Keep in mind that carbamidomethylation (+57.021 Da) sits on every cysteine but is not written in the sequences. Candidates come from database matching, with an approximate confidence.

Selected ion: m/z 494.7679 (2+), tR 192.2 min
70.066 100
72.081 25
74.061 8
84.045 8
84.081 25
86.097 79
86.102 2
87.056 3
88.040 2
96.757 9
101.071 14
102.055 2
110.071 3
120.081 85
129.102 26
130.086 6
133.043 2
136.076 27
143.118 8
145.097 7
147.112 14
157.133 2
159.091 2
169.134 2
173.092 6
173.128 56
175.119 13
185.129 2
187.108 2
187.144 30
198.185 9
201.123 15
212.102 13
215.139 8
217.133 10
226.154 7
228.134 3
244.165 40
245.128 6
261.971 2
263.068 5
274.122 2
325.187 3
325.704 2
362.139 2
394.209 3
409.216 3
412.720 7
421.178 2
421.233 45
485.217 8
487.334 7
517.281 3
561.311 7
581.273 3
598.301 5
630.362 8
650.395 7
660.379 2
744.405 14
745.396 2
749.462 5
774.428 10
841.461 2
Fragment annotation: 147.112 (y1), 244.165 (y2), 517.281 (y4), 630.362 (y5), 744.405 (y6), 841.461 (y7), 421.233 (y7^2+), 245.128 (b2), 129.102 (y1-18), 130.086 (y1-17), 226.154 (y2-18), 412.720 (y7-17^2+), 217.133 (a2), 212.102 (internal PN), 228.134 (internal NL), 274.122 (internal LC), 325.187 (internal PNL), 485.217 (internal PNLC), 598.301 (internal PNLCI), 70.066 (P immonium), 84.081 (K-17 immonium), 86.097 (L/I immonium), 87.056 (N immonium), 120.081 (F immonium), 133.043 (C(cam) immonium)
Sequence: FPNLCIPK
Chance of being right: 0.99
Other contenders: n/a
Modified residues: only the fixed ones | Elemental formula: C46H73N11O11S | Monoisotopic mass: 987.5212 Da | Matched intensity: 61% | Bonds covered: 6 of 7 | Precursor neutral mass: 987.521 Da | Order not shown by the fragments: C5-I6

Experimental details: The biological source of the sample is Trichoplax sp. H2. Metaproteomics of whole Trichoplax H2 animals hosting two intracellular bacterial symbionts. Pooled samples of 10 or 30 individuals were analysed to characterise symbiont physiology. No experimental contrast between conditions is designed. Conditions of this sample: material: whole animals. The protease here was trypsin. These are HCD spectra acquired on Q Exactive.